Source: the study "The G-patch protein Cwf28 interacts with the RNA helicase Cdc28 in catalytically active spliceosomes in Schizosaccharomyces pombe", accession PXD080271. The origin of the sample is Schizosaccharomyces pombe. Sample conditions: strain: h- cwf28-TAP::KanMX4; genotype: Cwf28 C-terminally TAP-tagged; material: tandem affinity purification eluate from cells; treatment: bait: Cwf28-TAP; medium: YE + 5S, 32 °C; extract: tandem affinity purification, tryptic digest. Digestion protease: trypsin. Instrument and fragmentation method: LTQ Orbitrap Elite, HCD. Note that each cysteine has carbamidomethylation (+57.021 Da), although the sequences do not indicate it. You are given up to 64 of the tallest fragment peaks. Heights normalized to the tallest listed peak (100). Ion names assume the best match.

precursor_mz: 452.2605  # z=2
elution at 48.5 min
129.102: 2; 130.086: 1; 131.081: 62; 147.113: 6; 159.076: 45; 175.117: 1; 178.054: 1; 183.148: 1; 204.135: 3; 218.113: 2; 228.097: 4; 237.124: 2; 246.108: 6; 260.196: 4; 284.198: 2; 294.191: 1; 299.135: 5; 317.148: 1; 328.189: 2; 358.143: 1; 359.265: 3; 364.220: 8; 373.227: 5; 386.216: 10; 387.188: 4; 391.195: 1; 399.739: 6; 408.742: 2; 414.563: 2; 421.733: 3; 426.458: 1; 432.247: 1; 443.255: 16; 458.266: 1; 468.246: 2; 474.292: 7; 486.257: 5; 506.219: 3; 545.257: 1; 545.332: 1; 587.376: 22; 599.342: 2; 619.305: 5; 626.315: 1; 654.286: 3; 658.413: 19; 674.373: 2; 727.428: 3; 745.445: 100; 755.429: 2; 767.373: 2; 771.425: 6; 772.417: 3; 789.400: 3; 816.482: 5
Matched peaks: {"y1 +K": 147.113, "y2 +L": 260.196, "y3 +V": 359.265, "y4 +D": 474.292, "y5 +L": 587.376, "y5^2": 294.191, "y6 +A": 658.413, "y7 +S": 745.445, "y7^2": 373.227, "y8 +A": 816.482, "y8^2": 408.742, "b2 +SA": 159.076, "b3 +S": 246.108, "b4 +A": 317.148, "b6 +LD": 545.257, "y1-H2O": 129.102, "y1-NH3": 130.086, "y7-H2O": 727.428, "y7-H2O^2": 364.220, "y8-H2O^2": 399.739, "b3-H2O": 228.097, "b4-H2O": 299.135, "b7-H2O": 626.315, "a2": 131.081, "a3": 218.113, "precursor-H2O^2": 443.255, "internal-LDV": 328.189, "internal-SALD": 387.188}
Likeliest peptide: SASALDVLK, probability 0.99
Calculated mass: 902.5073 Da; Bonds covered: 8 of 8; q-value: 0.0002; Protein: RNA-binding post-transcriptional regulator cip2 (cip2, Q09868); Location: 161-169; Species: Schizosaccharomyces pombe; Measured neutral mass: 902.506 Da; Order not shown by the fragments: none
Probable second peptide in the scan: LGILDESR (2+), giving y1 175.117, b3 284.198, y3 391.195, y4 506.219, y5 619.305